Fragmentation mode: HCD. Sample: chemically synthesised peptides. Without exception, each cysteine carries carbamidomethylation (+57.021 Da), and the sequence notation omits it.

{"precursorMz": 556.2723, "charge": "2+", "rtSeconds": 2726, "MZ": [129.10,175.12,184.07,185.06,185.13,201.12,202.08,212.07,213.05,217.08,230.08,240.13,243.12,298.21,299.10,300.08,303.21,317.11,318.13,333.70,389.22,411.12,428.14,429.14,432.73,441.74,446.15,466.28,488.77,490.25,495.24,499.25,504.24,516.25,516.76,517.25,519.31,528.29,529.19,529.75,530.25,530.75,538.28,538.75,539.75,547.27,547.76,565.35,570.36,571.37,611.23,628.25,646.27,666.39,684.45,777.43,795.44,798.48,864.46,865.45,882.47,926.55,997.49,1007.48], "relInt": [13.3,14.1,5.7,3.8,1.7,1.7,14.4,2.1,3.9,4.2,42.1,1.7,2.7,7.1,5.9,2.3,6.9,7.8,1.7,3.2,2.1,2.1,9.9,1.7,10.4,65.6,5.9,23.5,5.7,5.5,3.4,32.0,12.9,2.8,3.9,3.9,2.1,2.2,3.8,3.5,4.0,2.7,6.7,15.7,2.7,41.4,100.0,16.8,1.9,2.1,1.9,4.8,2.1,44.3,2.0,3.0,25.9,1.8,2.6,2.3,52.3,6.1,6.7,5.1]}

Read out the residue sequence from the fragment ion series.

The uncharged mass of the precursor at m/z 556.2723 (2+) is 1110.530 Da.

In the y series, reading runs from the C-terminus and begins at water plus a proton (19.018):
y1 175.12: +156.10 = R
y2 303.21: +128.09 = K
y3 466.28: +163.07 = Y
y4 565.35: +99.07 = V
y5 666.39: +101.04 = T
y6 795.44: +129.05 = E
y7 882.47: +87.03 = S
y8 997.49: +115.02 = D
Beyond the last y ion, up to the whole peptide (MH+): 114.05 = N

b ladder as read from the N-terminus, with a proton (1.007) as the base:
b2 230.08: +229.07 = a mass that would fit D + N
b3 317.11: +87.03 = S
b4 446.15: +129.04 = E
b6 646.27: +200.12 = a mass that would fit L/I + S, or T + V
(MH+ - H2O) less the final b ion: 447.26 = an unassigned stretch

Result: NDSETVYKR, 1110.531 Da (calculated).

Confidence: high, 99%
Marked peaks: [(175.12, "y1"), (201.12, "internal TV"), (202.08, "a2"), (212.07, "b2-18"), (213.05, "b2-17"), (217.08, "internal SE"), (230.08, "b2"), (299.10, "b3-18"), (300.08, "b3-17"), (303.21, "y2"), (317.11, "b3"), (318.13, "internal SET"), (333.70, "y5^2+"), (389.22, "y6-18^2+"), (428.14, "b4-18"), (432.73, "y7-18^2+"), (441.74, "y7^2+"), (446.15, "b4"), (466.28, "y3"), (490.25, "y8-18^2+"), (499.25, "y8^2+"), (529.19, "b5-18"), (547.27, "precursor-18^2+"), (547.76, "precursor-17^2+"), (565.35, "y4"), (628.25, "b6-18"), (646.27, "b6"), (666.39, "y5"), (777.43, "y6-18"), (795.44, "y6"), (864.46, "y7-18"), (865.45, "y7-17"), (882.47, "y7"), (997.49, "y8")]